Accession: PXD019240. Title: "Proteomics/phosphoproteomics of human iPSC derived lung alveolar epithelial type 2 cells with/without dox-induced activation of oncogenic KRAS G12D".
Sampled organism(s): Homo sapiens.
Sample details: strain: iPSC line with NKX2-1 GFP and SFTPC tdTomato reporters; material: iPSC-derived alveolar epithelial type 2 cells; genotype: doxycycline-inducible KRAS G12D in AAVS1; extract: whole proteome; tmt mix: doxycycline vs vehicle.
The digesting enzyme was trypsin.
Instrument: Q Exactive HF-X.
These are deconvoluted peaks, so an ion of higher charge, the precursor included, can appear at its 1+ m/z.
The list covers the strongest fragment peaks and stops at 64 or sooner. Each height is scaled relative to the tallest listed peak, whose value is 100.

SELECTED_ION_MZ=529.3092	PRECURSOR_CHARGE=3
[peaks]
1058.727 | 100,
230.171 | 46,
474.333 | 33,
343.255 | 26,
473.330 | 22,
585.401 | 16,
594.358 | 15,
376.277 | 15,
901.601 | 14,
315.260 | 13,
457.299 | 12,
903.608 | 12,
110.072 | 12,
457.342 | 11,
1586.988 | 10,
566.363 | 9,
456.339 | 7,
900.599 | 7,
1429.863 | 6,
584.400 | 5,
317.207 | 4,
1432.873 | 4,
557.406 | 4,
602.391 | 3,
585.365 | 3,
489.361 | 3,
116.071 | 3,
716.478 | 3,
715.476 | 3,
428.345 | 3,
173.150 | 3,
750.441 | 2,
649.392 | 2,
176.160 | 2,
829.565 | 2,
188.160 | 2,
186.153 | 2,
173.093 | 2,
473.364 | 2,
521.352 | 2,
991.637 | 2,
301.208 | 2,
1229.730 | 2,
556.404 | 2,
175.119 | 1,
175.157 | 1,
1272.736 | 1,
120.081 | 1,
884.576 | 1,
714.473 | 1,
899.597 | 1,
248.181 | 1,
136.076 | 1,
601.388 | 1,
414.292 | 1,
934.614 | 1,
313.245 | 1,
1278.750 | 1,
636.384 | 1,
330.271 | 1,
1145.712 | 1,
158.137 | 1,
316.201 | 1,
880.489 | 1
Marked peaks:
230.171: cleaved tag
343.255: b1
594.358: b3
376.277: y1
315.260: a1
457.299: b2
110.072: immonium H
566.363: a3
489.361: y2
750.441: y4
649.392: y3
Leading candidate: [+229.1629]-INHLETC[+57.0215]LK[+229.1629]
Confidence: 99%
Could also be: none close
Mods: a TMT 6/10/11-plex tag on the N-terminus, carbamidomethylation on C7 and a TMT 6/10/11-plex tag on K9 | Molecular formula: C64[13C]8H122N16[15N]2O19S | Precursor mass error: -0.4 ppm | Backbone bonds with an ion: 7 of 8 | From protein: Centromere protein F (CENPF, P49454) | Order not shown by the fragments: L4-E5